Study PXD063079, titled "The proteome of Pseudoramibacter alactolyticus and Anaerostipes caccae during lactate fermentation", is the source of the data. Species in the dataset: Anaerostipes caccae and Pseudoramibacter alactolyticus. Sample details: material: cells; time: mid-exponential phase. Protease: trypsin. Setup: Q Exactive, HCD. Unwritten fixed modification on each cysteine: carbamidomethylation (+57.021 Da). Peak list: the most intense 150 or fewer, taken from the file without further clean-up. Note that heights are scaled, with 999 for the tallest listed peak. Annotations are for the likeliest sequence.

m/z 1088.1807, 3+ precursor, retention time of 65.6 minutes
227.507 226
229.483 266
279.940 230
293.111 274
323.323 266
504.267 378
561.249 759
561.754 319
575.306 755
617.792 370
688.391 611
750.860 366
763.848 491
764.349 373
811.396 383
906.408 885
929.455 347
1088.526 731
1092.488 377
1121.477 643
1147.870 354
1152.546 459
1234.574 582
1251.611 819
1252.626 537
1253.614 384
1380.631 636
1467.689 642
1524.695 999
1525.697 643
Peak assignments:
ion	m/z
y4	504.267
y5	575.306
y6	688.391
y10	1152.546
y11	1251.611
y13	1467.689
y14	1524.695
b8	906.408
b11(2+)	561.249
b12	1234.574
b12(2+)	617.792
b14(2+)	763.848
b11(2+)+i	561.754
b14(2+)+i	764.349
y14+i	1525.697
Possible sequences:
* TM(+15.99)SREDAVSAGLYEVIGSEVDDAYIAEVEK - 0.90
Modified residues: oxidation on M2; Calculated monoisotopic mass: 3261.5235 Da; Bonds covered: 11 of 29; From protein: Phosphoglucomutase (ANACAC_02851, B0MH89); Protein's organism: Anaerostipes caccae; Measured neutral mass: 3261.520 Da; Residues whose order the peaks leave open: T1-V8, S9-G11, Y13-E14, V15-I16, S18-E19, D21-Y24, E27-K30